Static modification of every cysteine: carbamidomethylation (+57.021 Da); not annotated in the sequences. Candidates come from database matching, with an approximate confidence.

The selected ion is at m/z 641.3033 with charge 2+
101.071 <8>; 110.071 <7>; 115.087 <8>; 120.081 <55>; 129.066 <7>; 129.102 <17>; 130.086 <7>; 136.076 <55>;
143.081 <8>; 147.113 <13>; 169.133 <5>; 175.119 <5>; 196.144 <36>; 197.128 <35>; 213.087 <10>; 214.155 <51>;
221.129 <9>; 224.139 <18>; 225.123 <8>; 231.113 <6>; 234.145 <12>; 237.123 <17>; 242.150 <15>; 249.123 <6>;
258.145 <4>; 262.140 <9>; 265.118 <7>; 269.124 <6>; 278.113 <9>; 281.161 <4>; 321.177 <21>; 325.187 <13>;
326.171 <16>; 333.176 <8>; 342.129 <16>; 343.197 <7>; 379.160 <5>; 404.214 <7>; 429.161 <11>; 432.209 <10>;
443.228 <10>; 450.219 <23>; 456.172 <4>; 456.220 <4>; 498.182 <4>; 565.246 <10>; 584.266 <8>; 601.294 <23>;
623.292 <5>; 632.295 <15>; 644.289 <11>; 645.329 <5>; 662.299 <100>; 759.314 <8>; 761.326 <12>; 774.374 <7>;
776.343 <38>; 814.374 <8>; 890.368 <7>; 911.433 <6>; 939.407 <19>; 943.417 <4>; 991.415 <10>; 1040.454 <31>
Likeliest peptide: QLTYNPDESSK [99%]
Molecular formula: C54H84N14O22
Monoisotopic mass: 1280.5885 Da
Share of listed intensity explained: 65%
Cleavages seen: 9 of 10
Species: Homo sapiens
Peak labels:
101.071 <8> a1; 110.071 <7> ?; 115.087 <8> ?; 120.081 <55> ?; 129.066 <7> ?; 129.102 <17> y1-H2O; 130.086 <7> y1-NH3; 136.076 <55> immonium Y;
143.081 <8> ?; 147.113 <13> y1; 169.133 <5> ?; 175.119 <5> ?; 196.144 <36> ?; 197.128 <35> ?; 213.087 <10> internal-PD; 214.155 <51> a2;
221.129 <9> ?; 224.139 <18> b2-H2O; 225.123 <8> b2-NH3; 231.113 <6> ?; 234.145 <12> y2; 237.123 <17> internal-TY-CO; 242.150 <15> b2; 249.123 <6> ?;
258.145 <4> ?; 262.140 <9> ?; 265.118 <7> internal-TY; 269.124 <6> ?; 278.113 <9> internal-YN; 281.161 <4> ?; 321.177 <21> y3; 325.187 <13> b3-H2O;
326.171 <16> b3-NH3; 333.176 <8> ?; 342.129 <16> internal-PDE; 343.197 <7> b3; 379.160 <5> internal-TYN; 404.214 <7> ?; 429.161 <11> internal-PDES; 432.209 <10> y4-H2O;
443.228 <10> ?; 450.219 <23> y4; 456.172 <4> internal-NPDE; 456.220 <4> ?; 498.182 <4> ?; 565.246 <10> y5; 584.266 <8> ?; 601.294 <23> ?;
623.292 <5> ?; 632.295 <15> precursor-H2O 2+; 644.289 <11> y6-H2O; 645.329 <5> ?; 662.299 <100> y6; 759.314 <8> y7-NH3; 761.326 <12> ?; 774.374 <7> ?;
776.343 <38> y7; 814.374 <8> b7-H2O; 890.368 <7> ?; 911.433 <6> ?; 939.407 <19> y8; 943.417 <4> b8-H2O; 991.415 <10> ?; 1040.454 <31> y9

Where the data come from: The origin of the sample is Homo sapiens. The sample: clinical group: histologically normal; time: adult; material: lung; extract: basic reversed-phase peptide fractionation; method: basic reversed-phase fractionation, LTQ Orbitrap Velos; fraction: 09. Fragmentation was carried out by HCD.